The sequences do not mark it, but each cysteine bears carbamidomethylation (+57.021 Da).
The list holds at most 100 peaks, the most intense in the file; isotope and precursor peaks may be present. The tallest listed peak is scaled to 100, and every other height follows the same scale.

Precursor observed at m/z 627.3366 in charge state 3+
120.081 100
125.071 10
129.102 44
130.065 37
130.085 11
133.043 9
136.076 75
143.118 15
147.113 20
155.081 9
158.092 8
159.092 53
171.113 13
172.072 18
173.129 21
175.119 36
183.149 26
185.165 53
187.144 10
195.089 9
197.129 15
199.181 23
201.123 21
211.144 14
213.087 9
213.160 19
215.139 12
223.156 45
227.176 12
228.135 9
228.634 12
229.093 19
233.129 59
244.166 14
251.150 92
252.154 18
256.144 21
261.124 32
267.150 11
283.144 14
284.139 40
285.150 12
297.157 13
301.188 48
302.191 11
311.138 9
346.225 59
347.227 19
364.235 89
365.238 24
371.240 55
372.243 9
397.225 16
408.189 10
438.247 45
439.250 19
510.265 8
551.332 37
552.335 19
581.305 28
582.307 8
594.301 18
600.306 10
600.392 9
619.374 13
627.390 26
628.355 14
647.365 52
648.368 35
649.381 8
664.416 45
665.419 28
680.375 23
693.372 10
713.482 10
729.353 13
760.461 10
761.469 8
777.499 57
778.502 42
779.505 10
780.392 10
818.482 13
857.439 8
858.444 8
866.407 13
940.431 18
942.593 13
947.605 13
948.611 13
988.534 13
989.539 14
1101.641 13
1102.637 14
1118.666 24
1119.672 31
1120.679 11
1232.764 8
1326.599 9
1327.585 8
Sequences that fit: {"LVSLADKMDNIVATFSR": 0.90}
Modified residues: none; Elemental formula: C82H138N22O26S; Matched intensity: 13%
Fragment annotation:
m/z 120.081: F immonium
m/z 158.092: y1-NH3
m/z 175.119: y1
m/z 185.165: a2
m/z 213.160: b2
m/z 397.225: y7²⁺
m/z 510.265: y4
m/z 581.305: y5
m/z 582.307: y5 13C
m/z 680.375: y6
Likely co-fragmented peptide: HLIPWIGNGLLILHGPK, charge 3, m/z 626.71; its peaks: y1 147.113, y2 244.166, b2 251.150, y3 301.188, b3 364.235, y4 438.247, y5 551.332, b5 647.365, y6 664.416, y7 777.499, y9 947.605, b9 988.534, y11 1118.666

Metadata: Digestion enzyme: trypsin. Peptides were fragmented with HCD and the spectra were recorded on Q Exactive HF.